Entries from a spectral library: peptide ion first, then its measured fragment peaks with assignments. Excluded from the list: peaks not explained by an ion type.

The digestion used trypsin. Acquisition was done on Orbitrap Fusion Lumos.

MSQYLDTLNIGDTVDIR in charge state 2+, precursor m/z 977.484
- 173.129 ... 4 = internal-TV-CO
- 175.118 ... 34 = y1+
- 201.123 ... 8 = internal-TV
- 215.138 ... 9 = internal-TL
- 216.098 ... 16 = internal-SQ
- 228.134 ... 6 = internal-LN
- 249.160 ... 13 = internal-YL-CO
- 277.155 ... 19 = internal-YL
- 288.203 ... 100 = y2+
- 292.128 ... 11 = internal-QY
- 329.125 ... 10 = b3-H2O+
- 330.166 ... 6 = internal-LDT
- 347.140 ... 18 = b3+
- 379.162 ... 8 = internal-SQY
- 403.228 ... 9 = y3+
- 510.204 ... 8 = b4+
- 600.319 ... 6 = y11-NH3++
- 603.348 ... 28 = y5+
- 775.395 ... 48 = y7+
- 888.477 ... 19 = y8+
- 1002.523 ... 44 = y9+
- 1115.600 ... 29 = y10+
- 1313.653 ... 15 = y12-H2O+
- 1331.680 ... 53 = y12+
- 1444.766 ... 33 = y13+
- 1607.837 ... 17 = y14+
How sure: high, 99%

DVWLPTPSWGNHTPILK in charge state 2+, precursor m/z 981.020
- 159.092 ... 100 = imm W
- 171.113 ... 6 = internal-PT-CO
- 183.149 ... 4 = internal-LP-CO
- 185.093 ... 3 = internal-PS
- 187.108 ... 8 = a2+
- 199.108 ... 5 = internal-PT
- 211.144 ... 3 = internal-LP
- 215.103 ... 10 = b2+
- 260.197 ... 6 = y2+
- 272.176 ... 5 = internal-WL-CO
- 300.173 ... 3 = internal-WL
- 312.194 ... 2 = internal-LPT
- 401.184 ... 33 = b3+
- 470.336 ... 13 = y4+
- 514.268 ... 5 = b4+
- 571.384 ... 4 = y5+
- 616.338 ... 2 = y11-H2O++
- 625.342 ... 12 = y11++
- 675.869 ... 2 = y12++
- 679.297 ... 5 = internal-PSWGNH
- 690.432 ... 2 = y6-H2O+
- 708.447 ... 3 = y6+
- 724.386 ... 2 = y13++
- 879.520 ... 4 = y8+
- 1065.592 ... 4 = y9+
- 1152.637 ... 2 = y10+
- 1231.657 ... 4 = y11-H2O+
- 1232.673 ... 6 = y11-NH3+
- 1249.682 ... 14 = y11+
- 1350.719 ... 3 = y12+
- 1429.771 ... 8 = y13-H2O+
- 1447.791 ... 28 = y13+
How sure: high, 99%

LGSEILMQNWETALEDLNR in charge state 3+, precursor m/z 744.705
- 159.091 ... 71 = imm W
- 171.112 ... 21 = b2+
- 175.119 ... 45 = y1+
- 199.181 ... 19 = internal-IL-CO
- 215.138 ... 24 = internal-EI-CO
- 227.175 ... 17 = internal-IL
- 243.133 ... 24 = internal-EI
- 258.145 ... 25 = b3+
- 260.106 ... 15 = internal-MQ
- 272.134 ... 12 = y2-NH3+
- 289.160 ... 17 = y2+
- 312.156 ... 16 = internal-SEI-H2O
- 330.168 ... 13 = internal-SEI
- 358.161 ... 15 = internal-LED
- 369.177 ... 28 = b4-H2O+
- 387.186 ... 28 = b4+
- 402.247 ... 62 = y3+
- 472.275 ... 21 = a5+
- 482.263 ... 16 = b5-H2O+
- 500.263 ... 31 = b5+
- 517.273 ... 59 = y4+
- 613.345 ... 16 = b6+
- 646.315 ... 94 = y5+
- 759.399 ... 74 = y6+
- 830.435 ... 77 = y7+
- 931.485 ... 100 = y8+
- 986.485 ... 16 = b9+
- 1042.502 ... 15 = y9-H2O+
- 1060.524 ... 54 = y9+
- 1246.588 ... 21 = y10+
How sure: high, 99%

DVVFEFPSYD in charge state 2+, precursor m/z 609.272
- 120.080 ... 26 = imm F
- 134.045 ... 16 = y1+
- 136.075 ... 100 = imm Y
- 157.097 ... 5 = internal-PS-CO
- 167.081 ... 6 = internal-PS-H2O
- 185.092 ... 14 = internal-PS
- 187.108 ... 72 = a2+
- 215.103 ... 49 = b2+
- 217.134 ... 6 = internal-FP-CO
- 219.150 ... 8 = internal-VF-CO
- 223.108 ... 10 = internal-SY-CO
- 245.130 ... 5 = internal-FP
- 247.145 ... 15 = internal-VF
- 249.124 ... 5 = internal-FE-CO
- 251.104 ... 9 = internal-SY
- 277.119 ... 19 = internal-FE
- 297.109 ... 31 = y2+
- 314.172 ... 28 = b3+
- 330.146 ... 9 = internal-PSY-H2O
- 332.162 ... 6 = internal-FPS
- 348.157 ... 7 = internal-PSY
- 366.129 ... 4 = y3-H2O+
- 376.189 ... 17 = internal-VFE
- 384.142 ... 4 = y3+
- 424.188 ... 8 = internal-FEF
- 461.242 ... 9 = b4+
- 463.185 ... 7 = y4-H2O+
- 481.195 ... 44 = y4+
- 523.256 ... 5 = internal-VFEF
- 562.293 ... 3 = a5+
- 590.283 ... 15 = b5+
- 628.264 ... 21 = y5+
- 737.358 ... 4 = b6+
How sure: high, 99%

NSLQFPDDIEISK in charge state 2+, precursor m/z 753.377
- 129.102 ... 54 = y1-H2O+
- 130.085 ... 19 = y1-NH3+
- 147.112 ... 30 = y1+
- 174.086 ... 20 = a2+
- 202.082 ... 52 = b2+
- 234.144 ... 16 = y2+
- 297.155 ... 44 = b3-H2O+
- 298.140 ... 16 = b3-NH3+
- 315.166 ... 44 = b3+
- 328.114 ... 32 = internal-PDD
- 329.182 ... 25 = internal-SLQ
- 347.228 ... 16 = y3+
- 475.178 ... 12 = internal-FPDD
- 476.269 ... 19 = y4+
- 570.240 ... 46 = internal-PDDIE
- 589.353 ... 14 = y5+
- 916.460 ... 100 = y8+
- 1063.528 ... 51 = y9+
- 1174.562 ... 21 = y10-NH3+
How sure: high, 99%